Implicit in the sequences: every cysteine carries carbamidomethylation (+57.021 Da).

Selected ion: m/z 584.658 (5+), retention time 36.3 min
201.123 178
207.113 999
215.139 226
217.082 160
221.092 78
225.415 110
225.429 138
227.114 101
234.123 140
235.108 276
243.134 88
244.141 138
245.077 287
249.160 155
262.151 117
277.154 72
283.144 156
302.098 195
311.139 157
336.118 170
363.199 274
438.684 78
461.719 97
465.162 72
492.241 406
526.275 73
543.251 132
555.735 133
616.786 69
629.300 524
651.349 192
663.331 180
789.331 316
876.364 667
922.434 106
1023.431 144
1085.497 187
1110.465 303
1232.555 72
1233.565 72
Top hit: SRPANHCVYFYGDEISFSCHETSR, high, 99%
Theoretical neutral mass: 2918.2501 Da; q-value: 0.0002; Source protein: C4b-binding protein alpha chain (C4BPA, P04003); Species: Homo sapiens; Neutral mass: 2918.254 Da; Residues the ladder does not order: S1-R2, P3-N5, C7-V8, Y11-I15, S23-R24
Fragment annotation: 262.15: y2; 363.20: y3; 492.24: y4; 629.30: y5; 789.33: y6; 876.36: y7; 438.68: y7++; 1023.43: y8; 1110.47: y9; 555.74: y9++; 244.14: b2; 526.28: b5; 663.33: b6; 922.43: b8; 461.72: b8++; 1085.50: b9; 543.25: b9++; 1232.56: b10; 616.79: b10++; 227.11: b2-NH3; 201.12: internal IS; 207.11: internal SF-CO; 215.14: internal EI-CO; 217.08: internal DE-CO; 221.09: internal YG; 235.11: internal SF; 243.13: internal EI; 245.08: internal DE; 283.14: internal YF-CO; 302.10: internal GDE; 311.14: internal YF; 336.12: internal YGD; 465.16: internal YGDE; 1233.57: b10 M+1

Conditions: Derived from Homo sapiens. Experimental condition: material: Achilles tendon biopsy; clinical group: acute Achilles tendon rupture; method: C18 nanoLC, Q Exactive HF, data-dependent HCD. Protease used: trypsin. Fragmentation was carried out by HCD.